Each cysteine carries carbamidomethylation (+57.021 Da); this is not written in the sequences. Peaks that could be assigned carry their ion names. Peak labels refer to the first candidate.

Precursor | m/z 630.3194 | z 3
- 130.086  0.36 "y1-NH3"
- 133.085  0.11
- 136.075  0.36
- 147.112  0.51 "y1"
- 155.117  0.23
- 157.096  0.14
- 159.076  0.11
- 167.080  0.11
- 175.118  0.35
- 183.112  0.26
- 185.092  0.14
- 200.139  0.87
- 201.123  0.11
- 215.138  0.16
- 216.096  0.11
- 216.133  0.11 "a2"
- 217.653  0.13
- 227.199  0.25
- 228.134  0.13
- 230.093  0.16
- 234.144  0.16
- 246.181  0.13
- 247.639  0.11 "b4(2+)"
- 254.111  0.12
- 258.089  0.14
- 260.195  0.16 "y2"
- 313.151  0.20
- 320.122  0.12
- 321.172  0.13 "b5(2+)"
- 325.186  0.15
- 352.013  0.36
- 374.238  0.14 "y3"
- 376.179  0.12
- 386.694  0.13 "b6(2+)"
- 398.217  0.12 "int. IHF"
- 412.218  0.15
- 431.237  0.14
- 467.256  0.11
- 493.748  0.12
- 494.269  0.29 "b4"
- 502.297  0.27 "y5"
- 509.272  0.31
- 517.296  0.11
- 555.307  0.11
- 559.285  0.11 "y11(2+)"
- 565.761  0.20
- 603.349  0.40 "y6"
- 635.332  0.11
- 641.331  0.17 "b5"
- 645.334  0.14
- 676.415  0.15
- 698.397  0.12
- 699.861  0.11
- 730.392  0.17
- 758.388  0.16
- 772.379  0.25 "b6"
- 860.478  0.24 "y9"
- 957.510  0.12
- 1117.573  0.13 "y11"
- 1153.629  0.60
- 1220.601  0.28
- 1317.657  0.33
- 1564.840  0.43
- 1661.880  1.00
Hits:
- KDIHFMPCSGLTGANLK | 0.70
- KDIHFMPCSGLTGANIK | 0.30
Measured neutral mass: 1887.936 Da

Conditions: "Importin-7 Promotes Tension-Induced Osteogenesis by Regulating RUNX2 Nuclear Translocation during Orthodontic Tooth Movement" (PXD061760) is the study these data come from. The sample under study is from Rattus norvegicus. Recorded for this sample: material: bone marrow mesenchymal stem cells (lysate); pull-down: anti-IPO7 antibody; extract: immunoprecipitate. The protein sample was treated with trypsin for digestion. Mass spectrometer used: Q Exactive. Peaks come from MaxQuant's processed lists, in which most multiply charged fragments are given as 1+.